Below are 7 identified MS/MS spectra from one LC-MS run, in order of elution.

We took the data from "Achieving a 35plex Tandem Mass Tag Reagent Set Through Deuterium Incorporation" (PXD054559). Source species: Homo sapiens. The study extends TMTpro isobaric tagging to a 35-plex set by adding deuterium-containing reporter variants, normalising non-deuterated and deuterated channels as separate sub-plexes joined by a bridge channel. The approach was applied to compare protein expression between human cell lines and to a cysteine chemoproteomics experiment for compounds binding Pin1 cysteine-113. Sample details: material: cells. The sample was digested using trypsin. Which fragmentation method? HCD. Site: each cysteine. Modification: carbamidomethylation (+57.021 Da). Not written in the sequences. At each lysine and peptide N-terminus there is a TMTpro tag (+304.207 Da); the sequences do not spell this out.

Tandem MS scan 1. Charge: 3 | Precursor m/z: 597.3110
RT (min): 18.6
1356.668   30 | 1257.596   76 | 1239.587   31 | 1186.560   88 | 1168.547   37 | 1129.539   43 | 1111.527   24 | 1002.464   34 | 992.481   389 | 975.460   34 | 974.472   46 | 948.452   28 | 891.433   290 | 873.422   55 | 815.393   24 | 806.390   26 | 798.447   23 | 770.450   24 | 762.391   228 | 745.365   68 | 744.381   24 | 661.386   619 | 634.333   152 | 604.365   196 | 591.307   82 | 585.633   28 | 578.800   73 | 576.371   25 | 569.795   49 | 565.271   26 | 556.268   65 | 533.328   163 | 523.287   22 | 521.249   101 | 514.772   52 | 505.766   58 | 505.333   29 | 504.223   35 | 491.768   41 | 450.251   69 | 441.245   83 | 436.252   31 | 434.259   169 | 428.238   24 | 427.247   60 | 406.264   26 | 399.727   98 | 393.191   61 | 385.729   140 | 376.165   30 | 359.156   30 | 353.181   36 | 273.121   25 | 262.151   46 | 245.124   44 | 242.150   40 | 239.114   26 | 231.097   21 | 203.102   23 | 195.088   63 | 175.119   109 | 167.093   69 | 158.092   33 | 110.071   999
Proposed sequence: EVAGHTEQLQMSR
Assignment confidence: firm
Modified residues: only the fixed ones; From protein: Keratin, type I cytoskeletal 19 (KRT19, P08727); Protein's organism: Homo sapiens
Annotated peaks: {"110.071": "immonium H", "158.092": "y1-NH3", "167.093": "int. GH-CO", "175.119": "y1", "195.088": "int. GH", "203.102": "int. TE-CO", "231.097": "int. TE", "239.114": "int. HT", "242.150": "int. QL", "245.124": "y2-NH3", "262.151": "y2", "359.156": "int. TEQ", "376.165": "y3-NH3", "393.191": "y3", "399.727": "b5²⁺", "406.264": "a1", "434.259": "b1", "441.245": "b6-H2O²⁺", "450.251": "b6²⁺", "504.223": "y4-NH3", "505.333": "a2", "505.766": "b7-H2O²⁺", "514.772": "b7²⁺", "521.249": "y4", "533.328": "b2", "556.268": "y9-H2O²⁺", "565.271": "y9²⁺", "569.795": "b8-H2O²⁺", "576.371": "a3", "578.800": "b8²⁺", "591.307": "precursor-H2O³⁺", "604.365": "b3", "634.333": "y5", "661.386": "b4", "744.381": "y6-H2O", "745.365": "y6-NH3", "762.391": "y6", "770.450": "a5", "798.447": "b5", "873.422": "y7-H2O", "891.433": "y7", "974.472": "y8-H2O", "975.460": "y8-NH3", "992.481": "y8", "1111.527": "y9-H2O", "1129.539": "y9", "1168.547": "y10-H2O", "1186.560": "y10", "1239.587": "y11-H2O", "1257.596": "y11", "1356.668": "y12"}

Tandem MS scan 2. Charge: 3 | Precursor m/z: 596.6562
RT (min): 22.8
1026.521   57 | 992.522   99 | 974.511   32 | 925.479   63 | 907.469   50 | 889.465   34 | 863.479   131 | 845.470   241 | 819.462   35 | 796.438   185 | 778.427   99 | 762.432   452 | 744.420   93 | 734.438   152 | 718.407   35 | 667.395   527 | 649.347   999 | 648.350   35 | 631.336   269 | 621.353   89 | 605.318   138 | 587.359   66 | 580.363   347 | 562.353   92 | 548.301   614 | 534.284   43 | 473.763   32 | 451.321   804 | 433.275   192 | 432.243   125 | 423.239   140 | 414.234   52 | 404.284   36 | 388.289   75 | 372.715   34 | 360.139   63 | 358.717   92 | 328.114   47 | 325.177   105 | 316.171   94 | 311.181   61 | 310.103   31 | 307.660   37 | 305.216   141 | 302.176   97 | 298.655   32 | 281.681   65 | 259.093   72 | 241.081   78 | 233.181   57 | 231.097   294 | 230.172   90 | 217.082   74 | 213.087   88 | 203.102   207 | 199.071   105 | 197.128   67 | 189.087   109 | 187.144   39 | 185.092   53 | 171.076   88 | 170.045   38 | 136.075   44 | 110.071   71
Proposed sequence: QDTITEESEK
Assignment confidence: firm
Modified residues: only the fixed ones; From protein: Pre-mRNA cleavage complex 2 protein Pcf11 (PCF11, O94913); Protein's organism: Homo sapiens
Annotated peaks: {"189.087": "int. DT-CO", "199.071": "int. DT-H2O", "203.102": "int. TE-CO", "213.087": "int. TE-H2O", "217.082": "int. DT", "231.097": "int. TE", "241.081": "int. EE-H2O", "259.093": "int. EE", "281.681": "y2-H2O²⁺", "305.216": "tag ion", "360.139": "int. TEE", "433.275": "b1", "451.321": "y1", "548.301": "b2", "562.353": "y2-H2O", "580.363": "y2", "621.353": "a3", "631.336": "b3-H2O", "649.347": "b3", "667.395": "y3", "734.438": "a4", "744.420": "b4-H2O", "762.432": "b4", "778.427": "y4-H2O", "796.438": "y4", "845.470": "b5-H2O", "863.479": "b5", "907.469": "y5-H2O", "925.479": "y5", "974.511": "b6-H2O", "992.522": "b6", "1026.521": "y6"}

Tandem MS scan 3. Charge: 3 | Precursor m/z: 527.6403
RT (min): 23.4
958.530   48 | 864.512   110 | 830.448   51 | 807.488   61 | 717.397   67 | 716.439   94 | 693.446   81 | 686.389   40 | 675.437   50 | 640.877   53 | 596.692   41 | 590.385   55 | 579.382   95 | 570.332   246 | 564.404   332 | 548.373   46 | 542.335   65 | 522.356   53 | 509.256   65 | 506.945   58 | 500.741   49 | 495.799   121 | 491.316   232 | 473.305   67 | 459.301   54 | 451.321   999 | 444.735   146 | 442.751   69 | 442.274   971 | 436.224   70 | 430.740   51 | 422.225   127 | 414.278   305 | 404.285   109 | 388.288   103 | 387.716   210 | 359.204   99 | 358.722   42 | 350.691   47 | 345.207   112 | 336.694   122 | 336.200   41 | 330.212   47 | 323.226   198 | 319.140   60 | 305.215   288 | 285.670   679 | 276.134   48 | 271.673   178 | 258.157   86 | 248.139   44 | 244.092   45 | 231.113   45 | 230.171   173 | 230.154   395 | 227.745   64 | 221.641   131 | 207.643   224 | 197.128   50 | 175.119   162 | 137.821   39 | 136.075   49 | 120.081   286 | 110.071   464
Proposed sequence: HQFGNEIK
Assignment confidence: firm
Modified residues: only the fixed ones; From protein: PMS1 protein homolog 1 (PMS1, P54277); Protein's organism: Homo sapiens
Annotated peaks: {"110.071": "immonium H", "120.081": "immonium F", "221.641": "b1²⁺", "244.092": "int. NE", "248.139": "int. QF-CO", "276.134": "int. QF", "285.670": "b2²⁺", "305.215": "tag ion", "319.140": "int. FGN", "350.691": "b3-NH3²⁺", "359.204": "b3²⁺", "387.716": "b4²⁺", "414.278": "a1", "436.224": "b5-NH3²⁺", "442.274": "b1", "444.735": "b5²⁺", "451.321": "y1", "500.741": "b6-NH3²⁺", "509.256": "b6²⁺", "542.335": "a2", "564.404": "y2", "570.332": "b2", "675.437": "y3-H2O", "693.446": "y3", "717.397": "b3", "807.488": "y4", "864.512": "y5"}

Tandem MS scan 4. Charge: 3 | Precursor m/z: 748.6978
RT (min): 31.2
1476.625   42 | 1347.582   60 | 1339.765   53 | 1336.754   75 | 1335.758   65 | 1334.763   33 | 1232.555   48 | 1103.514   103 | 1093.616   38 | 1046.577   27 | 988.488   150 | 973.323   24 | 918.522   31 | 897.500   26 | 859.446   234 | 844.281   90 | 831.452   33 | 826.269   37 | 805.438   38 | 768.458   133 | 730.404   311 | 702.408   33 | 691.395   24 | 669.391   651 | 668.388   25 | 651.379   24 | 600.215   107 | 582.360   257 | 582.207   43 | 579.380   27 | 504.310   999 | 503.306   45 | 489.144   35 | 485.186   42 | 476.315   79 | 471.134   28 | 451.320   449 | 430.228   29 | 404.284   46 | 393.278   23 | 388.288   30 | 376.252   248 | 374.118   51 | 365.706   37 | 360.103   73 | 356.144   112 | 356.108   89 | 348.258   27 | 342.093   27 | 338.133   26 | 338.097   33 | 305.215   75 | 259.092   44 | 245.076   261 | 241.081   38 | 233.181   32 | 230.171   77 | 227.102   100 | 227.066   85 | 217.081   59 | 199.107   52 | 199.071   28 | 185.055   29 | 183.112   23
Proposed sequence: AQPEEEDEDEVSMK
Assignment confidence: firm
Modified residues: only the fixed ones; From protein: FK506-binding protein 15 (FKBP15, Q5T1M5); Protein's organism: Homo sapiens
Annotated peaks: {"199.107": "int. PE-CO", "217.081": "int. ED-CO", "227.066": "int. ED-H2O", "227.102": "int. PE", "241.081": "int. EE-H2O", "245.076": "int. ED", "259.092": "int. EE", "305.215": "tag ion", "338.133": "int. PEE-H2O", "342.093": "int. DED-H2O", "348.258": "a1", "356.108": "int. EED-H2O", "356.144": "int. PEE", "360.103": "int. DED", "374.118": "int. EED", "376.252": "b1", "451.320": "y1", "476.315": "a2", "485.186": "int. PEEE", "489.144": "int. EDED", "504.310": "b2", "582.360": "y2", "600.215": "int. PEEED", "651.379": "y3-H2O", "669.391": "y3", "702.408": "a4", "730.404": "b4", "768.458": "y4", "831.452": "a5", "859.446": "b5", "897.500": "y5", "988.488": "b6", "1103.514": "b7", "1232.555": "b8", "1347.582": "b9", "1476.625": "b10"}

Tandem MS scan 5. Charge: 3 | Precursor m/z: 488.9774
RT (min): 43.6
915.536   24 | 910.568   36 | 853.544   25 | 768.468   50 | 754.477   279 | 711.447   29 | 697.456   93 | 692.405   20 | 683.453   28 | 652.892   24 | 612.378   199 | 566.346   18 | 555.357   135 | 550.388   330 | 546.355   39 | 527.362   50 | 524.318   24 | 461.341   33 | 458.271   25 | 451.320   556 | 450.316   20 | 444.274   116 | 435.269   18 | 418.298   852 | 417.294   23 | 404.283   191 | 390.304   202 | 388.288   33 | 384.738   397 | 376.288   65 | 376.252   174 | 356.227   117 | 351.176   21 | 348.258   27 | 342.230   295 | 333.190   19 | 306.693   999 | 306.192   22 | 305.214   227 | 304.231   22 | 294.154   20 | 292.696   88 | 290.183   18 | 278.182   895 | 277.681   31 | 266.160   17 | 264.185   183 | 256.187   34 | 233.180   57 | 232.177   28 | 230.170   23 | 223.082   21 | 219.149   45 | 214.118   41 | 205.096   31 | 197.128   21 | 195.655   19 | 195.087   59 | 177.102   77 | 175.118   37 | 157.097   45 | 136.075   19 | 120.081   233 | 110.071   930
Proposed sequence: IHGVGFVK
Assignment confidence: firm
Modified residues: only the fixed ones; From protein: Anoctamin-1 (ANO1, Q5XXA6); Protein's organism: Homo sapiens
Annotated peaks: {"110.071": "immonium H", "120.081": "immonium F", "157.097": "int. GV", "177.102": "int. GF-CO", "195.087": "int. HG", "205.096": "int. GF", "214.118": "int. GVG", "278.182": "b2²⁺", "294.154": "int. HGV", "305.214": "tag ion", "306.693": "b3²⁺", "351.176": "int. HGVG", "356.227": "b4²⁺", "384.738": "b5²⁺", "390.304": "a1", "418.298": "b1", "451.320": "y1", "458.271": "b6²⁺", "524.318": "y7²⁺", "527.362": "a2", "550.388": "y2", "555.357": "b2", "612.378": "b3", "683.453": "a4", "697.456": "y3", "711.447": "b4", "754.477": "y4", "768.468": "b5", "853.544": "y5", "910.568": "y6", "915.536": "b6"}

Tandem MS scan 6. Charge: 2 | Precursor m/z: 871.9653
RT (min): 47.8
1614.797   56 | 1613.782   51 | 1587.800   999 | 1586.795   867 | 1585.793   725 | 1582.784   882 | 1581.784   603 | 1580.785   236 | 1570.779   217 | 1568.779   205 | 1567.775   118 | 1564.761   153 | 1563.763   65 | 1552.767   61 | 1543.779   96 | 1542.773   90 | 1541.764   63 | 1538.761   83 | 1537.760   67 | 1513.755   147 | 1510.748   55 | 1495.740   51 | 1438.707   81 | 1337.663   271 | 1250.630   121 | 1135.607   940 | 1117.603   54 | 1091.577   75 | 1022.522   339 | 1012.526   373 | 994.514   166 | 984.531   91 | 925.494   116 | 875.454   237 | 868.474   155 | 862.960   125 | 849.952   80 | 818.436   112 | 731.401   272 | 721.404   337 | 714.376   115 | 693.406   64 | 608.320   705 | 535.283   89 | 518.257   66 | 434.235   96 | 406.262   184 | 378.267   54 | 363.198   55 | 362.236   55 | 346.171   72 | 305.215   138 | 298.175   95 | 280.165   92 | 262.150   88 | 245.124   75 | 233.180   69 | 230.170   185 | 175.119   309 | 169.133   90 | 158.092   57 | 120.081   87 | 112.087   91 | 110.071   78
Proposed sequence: TSDIFGSPVTATSR
Assignment confidence: firm
Modified residues: only the fixed ones; From protein: Jupiter microtubule associated homolog 2 (JPT2, Q9H910); Protein's organism: Homo sapiens
Annotated peaks: {"112.087": "immonium R-NH3", "120.081": "immonium F", "158.092": "y1-NH3", "175.119": "y1", "245.124": "y2-NH3", "262.150": "y2", "280.165": "int. PVT-H2O", "298.175": "int. PVT", "305.215": "tag ion", "346.171": "y3-NH3", "363.198": "y3", "378.267": "a1", "406.262": "b1", "434.235": "y4", "518.257": "y5-NH3", "535.283": "y5", "608.320": "b3", "693.406": "a4", "714.376": "y7-NH3", "721.404": "b4", "731.401": "y7", "818.436": "y8", "862.960": "precursor-H2O²⁺", "868.474": "b5", "875.454": "y9", "925.494": "b6", "984.531": "a7", "994.514": "b7-H2O", "1012.526": "b7", "1022.522": "y10", "1091.577": "b8-H2O", "1117.603": "y11-H2O", "1135.607": "y11", "1250.630": "y12", "1337.663": "y13"}

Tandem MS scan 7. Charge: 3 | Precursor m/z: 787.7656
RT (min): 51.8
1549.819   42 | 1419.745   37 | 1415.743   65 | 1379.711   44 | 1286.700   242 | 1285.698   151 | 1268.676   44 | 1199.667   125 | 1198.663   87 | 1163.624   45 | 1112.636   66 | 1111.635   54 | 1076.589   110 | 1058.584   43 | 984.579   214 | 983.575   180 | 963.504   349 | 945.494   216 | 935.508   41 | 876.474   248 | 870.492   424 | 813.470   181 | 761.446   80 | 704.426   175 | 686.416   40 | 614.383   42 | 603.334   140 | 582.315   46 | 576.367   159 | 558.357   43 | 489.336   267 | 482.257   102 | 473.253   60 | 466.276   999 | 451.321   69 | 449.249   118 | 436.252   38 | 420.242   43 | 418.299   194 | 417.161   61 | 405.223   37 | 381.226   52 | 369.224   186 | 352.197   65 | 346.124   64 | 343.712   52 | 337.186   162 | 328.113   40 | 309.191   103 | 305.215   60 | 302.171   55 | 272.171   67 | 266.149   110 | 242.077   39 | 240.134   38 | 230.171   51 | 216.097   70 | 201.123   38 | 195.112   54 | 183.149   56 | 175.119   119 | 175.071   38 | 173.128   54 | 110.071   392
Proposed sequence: LASQGDSISSQLGPIHPPPR
Assignment confidence: firm
Modified residues: only the fixed ones; From protein: Far upstream element-binding protein 2 (KHSRP, Q92945); Protein's organism: Homo sapiens
Annotated peaks: {"110.071": "immonium H", "173.128": "int. SI-CO", "175.071": "int. SS", "175.119": "y1", "195.112": "int. PP", "201.123": "int. SI", "216.097": "int. SQ", "272.171": "y2", "302.171": "y5²⁺", "305.215": "tag ion", "352.197": "y3-NH3", "369.224": "y3", "405.223": "int. GPIH", "418.299": "b1", "449.249": "y4-NH3", "466.276": "y4", "489.336": "b2", "558.357": "b3-H2O", "576.367": "b3", "603.334": "y5", "686.416": "b4-H2O", "704.426": "b4", "761.446": "b5", "813.470": "y7", "870.492": "y8", "876.474": "b6", "935.508": "a7", "945.494": "b7-H2O", "963.504": "b7", "983.575": "y9", "984.579": "y9+i", "1058.584": "b8-H2O", "1076.589": "b8", "1111.635": "y10", "1112.636": "y10+i", "1163.624": "b9", "1198.663": "y11", "1199.667": "y11+i", "1268.676": "y12-NH3", "1285.698": "y12"}